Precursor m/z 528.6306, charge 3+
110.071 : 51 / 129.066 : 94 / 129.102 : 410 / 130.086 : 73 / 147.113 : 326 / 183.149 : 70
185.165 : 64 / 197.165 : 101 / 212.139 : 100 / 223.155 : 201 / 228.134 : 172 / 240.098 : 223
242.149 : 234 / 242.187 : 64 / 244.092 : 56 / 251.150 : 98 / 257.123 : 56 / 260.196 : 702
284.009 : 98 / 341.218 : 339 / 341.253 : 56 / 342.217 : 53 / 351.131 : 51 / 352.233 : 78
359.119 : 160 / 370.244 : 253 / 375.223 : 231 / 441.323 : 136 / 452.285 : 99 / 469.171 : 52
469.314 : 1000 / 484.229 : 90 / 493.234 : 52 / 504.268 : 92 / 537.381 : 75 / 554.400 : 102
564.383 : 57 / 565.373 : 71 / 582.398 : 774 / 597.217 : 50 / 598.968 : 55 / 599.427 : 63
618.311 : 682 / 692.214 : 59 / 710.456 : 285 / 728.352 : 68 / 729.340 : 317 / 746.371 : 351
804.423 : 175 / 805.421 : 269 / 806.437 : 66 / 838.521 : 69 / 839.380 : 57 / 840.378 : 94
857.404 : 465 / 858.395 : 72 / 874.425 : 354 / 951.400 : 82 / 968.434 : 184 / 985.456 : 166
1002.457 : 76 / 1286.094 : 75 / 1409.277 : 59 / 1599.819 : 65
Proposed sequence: KIQVLQQQNEDLK
Posterior probability: 0.99
Modifications: none
Chemical formula: C68H118N20O23
Monoisotopic mass: 1582.8679 Da
Precursor error: +1.3 ppm
Matched intensity: 72%
Bonds covered: 11 of 12
Source protein: Microtubule-associated tumor suppressor candidate 2 (MTUS2, Q5JR59)
Measured neutral mass: 1582.870 Da
Order not fixed by the main ion series: K1-I2
Fragment matches:
110.071 : 51 (none) / 129.066 : 94 (none) / 129.102 : 410 (y1-H2O+) / 130.086 : 73 (y1-NH3+) / 147.113 : 326 (y1+) / 183.149 : 70 (none)
185.165 : 64 (none) / 197.165 : 101 (none) / 212.139 : 100 (none) / 223.155 : 201 (none) / 228.134 : 172 (int QV) / 240.098 : 223 (none)
242.149 : 234 (int IQ) / 242.187 : 64 (b2+) / 244.092 : 56 (int NE) / 251.150 : 98 (none) / 257.123 : 56 (int QQ) / 260.196 : 702 (y2+)
284.009 : 98 (none) / 341.218 : 339 (int IQV) / 341.253 : 56 (none) / 342.217 : 53 (none) / 351.131 : 51 (none) / 352.233 : 78 (b3-H2O+)
359.119 : 160 (int NED) / 370.244 : 253 (b3+) / 375.223 : 231 (y3+) / 441.323 : 136 (none) / 452.285 : 99 (b4-NH3+) / 469.171 : 52 (none)
469.314 : 1000 (b4+) / 484.229 : 90 (none) / 493.234 : 52 (y8-NH3++) / 504.268 : 92 (y4+) / 537.381 : 75 (none) / 554.400 : 102 (a5+)
564.383 : 57 (b5-H2O+) / 565.373 : 71 (b5-NH3+) / 582.398 : 774 (b5+) / 597.217 : 50 (none) / 598.968 : 55 (none) / 599.427 : 63 (none)
618.311 : 682 (y5+) / 692.214 : 59 (none) / 710.456 : 285 (b6+) / 728.352 : 68 (y6-H2O+) / 729.340 : 317 (y6-NH3+) / 746.371 : 351 (y6+)
804.423 : 175 (none) / 805.421 : 269 (none) / 806.437 : 66 (none) / 838.521 : 69 (b7+) / 839.380 : 57 (none) / 840.378 : 94 (none)
857.404 : 465 (y7-NH3+) / 858.395 : 72 (none) / 874.425 : 354 (y7+) / 951.400 : 82 (none) / 968.434 : 184 (none) / 985.456 : 166 (y8-NH3+)
1002.457 : 76 (none) / 1286.094 : 75 (none) / 1409.277 : 59 (none) / 1599.819 : 65 (none)

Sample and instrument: Origin (species): Homo sapiens. Spectra were acquired by HCD fragmentation.